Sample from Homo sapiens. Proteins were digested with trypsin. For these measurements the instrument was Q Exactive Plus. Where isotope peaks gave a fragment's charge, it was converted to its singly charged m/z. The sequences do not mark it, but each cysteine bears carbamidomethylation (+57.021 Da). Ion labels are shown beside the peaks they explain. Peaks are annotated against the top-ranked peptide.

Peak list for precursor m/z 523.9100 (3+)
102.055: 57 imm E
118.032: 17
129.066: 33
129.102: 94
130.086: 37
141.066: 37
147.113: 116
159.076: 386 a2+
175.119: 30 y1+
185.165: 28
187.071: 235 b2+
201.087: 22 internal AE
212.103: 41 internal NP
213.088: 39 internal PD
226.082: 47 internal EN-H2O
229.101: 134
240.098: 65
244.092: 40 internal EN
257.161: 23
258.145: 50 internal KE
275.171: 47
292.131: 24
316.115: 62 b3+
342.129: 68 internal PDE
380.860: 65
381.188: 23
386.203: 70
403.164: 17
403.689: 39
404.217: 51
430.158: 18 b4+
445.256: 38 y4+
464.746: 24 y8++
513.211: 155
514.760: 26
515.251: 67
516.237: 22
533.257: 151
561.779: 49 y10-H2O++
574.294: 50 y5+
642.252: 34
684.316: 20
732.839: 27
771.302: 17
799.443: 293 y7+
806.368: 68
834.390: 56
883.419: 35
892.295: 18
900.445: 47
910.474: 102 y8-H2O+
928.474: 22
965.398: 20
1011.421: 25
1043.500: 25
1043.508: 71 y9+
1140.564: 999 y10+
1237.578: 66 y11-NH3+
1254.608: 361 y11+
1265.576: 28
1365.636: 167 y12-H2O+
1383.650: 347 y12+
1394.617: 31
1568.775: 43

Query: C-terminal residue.
It is arginine (R).

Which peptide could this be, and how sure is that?
DAENPDEPKEGVNR [0.99]

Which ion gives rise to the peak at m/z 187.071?
Identity of m/z 187.071: b2+ - the first 2 residues (DA), charge 1+.

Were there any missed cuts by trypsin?
1 missed: after K9.

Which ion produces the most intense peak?
m/z 1140.564 is y10+: the last 10 residues (PDEPKEGVNR), charge 1+.

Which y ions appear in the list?
y1, y4, y5, y7, y8, y9, y10, y11 and y12.